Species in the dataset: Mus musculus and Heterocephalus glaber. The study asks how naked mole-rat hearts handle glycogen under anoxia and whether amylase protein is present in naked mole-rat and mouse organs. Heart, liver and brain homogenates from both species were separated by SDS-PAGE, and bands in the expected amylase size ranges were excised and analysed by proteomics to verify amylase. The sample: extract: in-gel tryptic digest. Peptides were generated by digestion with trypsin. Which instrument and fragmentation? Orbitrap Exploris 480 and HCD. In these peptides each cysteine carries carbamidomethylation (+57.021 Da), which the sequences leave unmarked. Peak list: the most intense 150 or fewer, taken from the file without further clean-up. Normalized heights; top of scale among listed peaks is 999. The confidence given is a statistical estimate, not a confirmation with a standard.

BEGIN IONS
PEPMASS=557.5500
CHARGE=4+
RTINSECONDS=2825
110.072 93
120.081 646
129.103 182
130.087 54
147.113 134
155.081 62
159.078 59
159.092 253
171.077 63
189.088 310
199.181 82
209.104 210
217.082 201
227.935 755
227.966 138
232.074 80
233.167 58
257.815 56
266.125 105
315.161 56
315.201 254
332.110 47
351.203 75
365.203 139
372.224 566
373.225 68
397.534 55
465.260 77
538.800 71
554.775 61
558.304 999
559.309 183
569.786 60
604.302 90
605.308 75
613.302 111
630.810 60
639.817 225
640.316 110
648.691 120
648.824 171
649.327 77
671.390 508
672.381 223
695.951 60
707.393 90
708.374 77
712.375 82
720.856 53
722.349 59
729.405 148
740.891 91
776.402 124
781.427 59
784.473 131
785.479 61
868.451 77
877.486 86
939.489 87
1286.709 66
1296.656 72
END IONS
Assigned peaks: 147.11 y1, 315.20 y3, 372.22 y4, 671.39 y6, 784.47 y7, 209.10 b2, 266.13 b3, 707.39 b7, 877.49 b9, 569.79 b11^2+, 613.30 b12^2+, 1296.66 b13, 648.82 b13^2+, 722.35 b14^2+, 129.10 y1-H2O, 130.09 y1-NH3, 604.30 b12-H2O^2+, 639.82 b13-H2O^2+, 155.08 internal GP, 159.08 internal SA, 171.08 internal TS-H2O, 189.09 internal TS, 232.07 internal AC, 110.07 H immonium, 120.08 F immonium, 159.09 W immonium, 373.23 y4 isotope, 640.32 b13-H2O^2+ isotope, 649.33 b13^2+ isotope, 785.48 y7 isotope
Match: AHGVDKVVACTSAFLLWGPAK
Conf.: 99%
Elemental formula: C102H159N27O27S | Bonds covered: 12 of 20